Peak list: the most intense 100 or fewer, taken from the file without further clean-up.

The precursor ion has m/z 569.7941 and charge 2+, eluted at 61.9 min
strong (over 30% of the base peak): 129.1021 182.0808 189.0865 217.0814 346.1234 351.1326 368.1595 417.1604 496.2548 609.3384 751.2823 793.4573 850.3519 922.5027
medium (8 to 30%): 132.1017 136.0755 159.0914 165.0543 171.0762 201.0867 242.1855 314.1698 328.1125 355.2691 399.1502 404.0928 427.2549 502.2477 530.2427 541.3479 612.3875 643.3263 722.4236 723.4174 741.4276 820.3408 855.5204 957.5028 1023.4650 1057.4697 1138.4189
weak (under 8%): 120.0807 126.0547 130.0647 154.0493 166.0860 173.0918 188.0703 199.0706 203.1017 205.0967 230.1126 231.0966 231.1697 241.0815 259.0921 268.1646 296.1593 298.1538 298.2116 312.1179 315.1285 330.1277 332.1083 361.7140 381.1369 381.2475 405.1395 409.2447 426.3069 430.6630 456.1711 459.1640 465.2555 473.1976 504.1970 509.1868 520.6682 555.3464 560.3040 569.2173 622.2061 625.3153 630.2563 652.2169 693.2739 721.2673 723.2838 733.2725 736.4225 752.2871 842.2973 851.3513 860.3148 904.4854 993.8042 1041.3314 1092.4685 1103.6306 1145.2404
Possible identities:
1. SEEAILKWY [99%]
Mods: none
Molecular formula: C54H79N11O16
Mass error: +2.7 ppm
Bond coverage: 7 of 8
Order taken from the database: S1-E2
Marked peaks: {"217.0814": "b2", "189.0865": "a2", "922.5027": "y7", "496.2548": "y3", "417.1604": "b4", "609.3384": "y4", "346.1234": "b3", "793.4573": "y6", "182.0808": "y1", "368.1595": "y2", "242.1855": "internal LK", "957.5028": "b8", "722.4236": "y5", "530.2427": "b5", "314.1698": "internal EAI", "159.0914": "imm(W)", "136.0755": "imm(Y)", "399.1502": "b4-H2O", "502.2477": "a5", "201.0867": "internal EA", "328.1125": "b3-H2O", "355.2691": "internal ILK", "427.2549": "internal EAIL", "541.3479": "internal ILKW", "643.3263": "b6", "904.4854": "y7-H2O", "426.3069": "internal AILK", "259.0921": "internal EE", "199.0706": "b2-H2O", "231.0966": "internal EE-CO", "625.3153": "b6-H2O", "241.0815": "internal EE-H2O", "330.1277": "internal EEA", "298.2116": "internal AIL", "361.7140": "y5++", "296.1593": "internal EAI-H2O", "173.0918": "internal EA-CO", "312.1179": "internal EEA-H2O"}

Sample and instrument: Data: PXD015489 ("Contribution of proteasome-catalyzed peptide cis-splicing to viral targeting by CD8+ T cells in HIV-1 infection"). Taxonomy: Homo sapiens. The sample: strain: C8166; material: T cell line cells; treatment: HIV-1 IIIB infection; extract: HLA class I-bound peptides (W6/32 immunoprecipitation). Digestion enzyme: none used. Run on Orbitrap Fusion Lumos.